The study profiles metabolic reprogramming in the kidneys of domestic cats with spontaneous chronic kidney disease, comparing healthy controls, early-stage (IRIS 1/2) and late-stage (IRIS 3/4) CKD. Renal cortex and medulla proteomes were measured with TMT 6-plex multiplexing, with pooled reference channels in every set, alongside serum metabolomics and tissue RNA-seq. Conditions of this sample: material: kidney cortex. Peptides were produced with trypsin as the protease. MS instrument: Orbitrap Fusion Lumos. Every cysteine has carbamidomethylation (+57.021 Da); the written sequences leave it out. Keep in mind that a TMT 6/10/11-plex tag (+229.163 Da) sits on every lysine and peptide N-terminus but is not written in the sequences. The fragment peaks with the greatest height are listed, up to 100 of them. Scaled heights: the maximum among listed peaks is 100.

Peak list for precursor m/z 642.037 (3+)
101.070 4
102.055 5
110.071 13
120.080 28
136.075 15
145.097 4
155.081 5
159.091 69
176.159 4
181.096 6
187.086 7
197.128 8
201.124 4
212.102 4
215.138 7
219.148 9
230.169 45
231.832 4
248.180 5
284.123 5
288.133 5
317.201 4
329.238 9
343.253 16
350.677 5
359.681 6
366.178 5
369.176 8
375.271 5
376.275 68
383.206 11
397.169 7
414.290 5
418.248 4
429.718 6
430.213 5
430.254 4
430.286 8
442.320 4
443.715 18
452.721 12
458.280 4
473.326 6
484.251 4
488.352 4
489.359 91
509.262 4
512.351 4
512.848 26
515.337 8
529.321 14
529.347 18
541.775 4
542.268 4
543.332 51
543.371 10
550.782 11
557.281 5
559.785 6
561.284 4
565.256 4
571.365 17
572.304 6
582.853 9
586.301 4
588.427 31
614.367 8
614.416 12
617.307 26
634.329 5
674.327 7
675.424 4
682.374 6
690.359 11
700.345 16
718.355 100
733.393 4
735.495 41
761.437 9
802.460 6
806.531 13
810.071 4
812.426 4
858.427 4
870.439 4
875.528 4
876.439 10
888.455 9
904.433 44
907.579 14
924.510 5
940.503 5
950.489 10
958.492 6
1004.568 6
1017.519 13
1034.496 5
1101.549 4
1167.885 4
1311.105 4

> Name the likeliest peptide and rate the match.
  SEGNTWLTAFVLK (99%)

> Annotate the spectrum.
102.055 immonium E, 120.080 immonium F, 159.091 immonium W, 197.128 LT-H2O internal, 215.138 LT internal, 230.169 whole tag, 288.133 TW internal, 317.201 b1, 376.275 y1, 418.248 a2, 489.359 y2, 588.427 y3, 617.307 b4, 690.359 a5, 700.345 b5-H2O, 718.355 b5, 735.495 y4, 806.531 y5, 876.439 a6, 904.433 b6, 907.579 y6, 1017.519 b7